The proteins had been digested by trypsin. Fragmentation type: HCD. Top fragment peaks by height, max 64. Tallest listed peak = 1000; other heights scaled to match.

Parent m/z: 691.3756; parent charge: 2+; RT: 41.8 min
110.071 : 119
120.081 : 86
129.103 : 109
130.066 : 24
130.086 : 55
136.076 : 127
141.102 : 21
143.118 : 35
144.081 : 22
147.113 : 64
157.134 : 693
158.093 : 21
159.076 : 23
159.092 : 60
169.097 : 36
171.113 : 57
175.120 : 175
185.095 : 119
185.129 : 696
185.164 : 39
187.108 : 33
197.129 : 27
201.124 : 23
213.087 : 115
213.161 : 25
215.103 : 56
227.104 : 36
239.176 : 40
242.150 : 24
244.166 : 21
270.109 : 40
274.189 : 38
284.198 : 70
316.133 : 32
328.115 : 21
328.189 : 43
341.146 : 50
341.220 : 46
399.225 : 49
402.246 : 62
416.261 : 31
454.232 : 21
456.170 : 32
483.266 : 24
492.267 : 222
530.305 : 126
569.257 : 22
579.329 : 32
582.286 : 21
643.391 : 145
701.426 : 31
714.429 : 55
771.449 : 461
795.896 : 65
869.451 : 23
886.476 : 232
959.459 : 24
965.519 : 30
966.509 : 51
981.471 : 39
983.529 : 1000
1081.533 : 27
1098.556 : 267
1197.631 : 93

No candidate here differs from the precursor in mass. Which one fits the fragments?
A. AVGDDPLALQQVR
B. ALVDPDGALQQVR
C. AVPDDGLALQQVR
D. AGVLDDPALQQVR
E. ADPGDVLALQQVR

Option B. Matched b and y ions stand at 7 for A, 15 for B, 7 for C, 7 for D and 8 for E.

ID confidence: confident, 99%
Fragment matches:
ion	m/z
a2	157.134
y1-NH3	158.093
y1	175.120
b2	185.129
LV-CO internal	185.164
VD-CO internal	187.108
DP internal	213.087
LV internal	213.161
VD internal	215.103
LQ internal	242.150
PDG internal	270.109
y2	274.189
b3	284.198
DPD internal	328.115
LVD internal	328.189
PDGA internal	341.146
b4	399.225
y3	402.246
PDGAL internal	454.232
y9-H2O²⁺	483.266
y9²⁺	492.267
y4	530.305
PDGALQ internal	582.286
y5	643.391
y6	714.429
y7	771.449
y8-NH3	869.451
y8	886.476
y9-H2O	965.519
y9-NH3	966.509
y9	983.529
y10-NH3	1081.533
y10	1098.556
y11	1197.631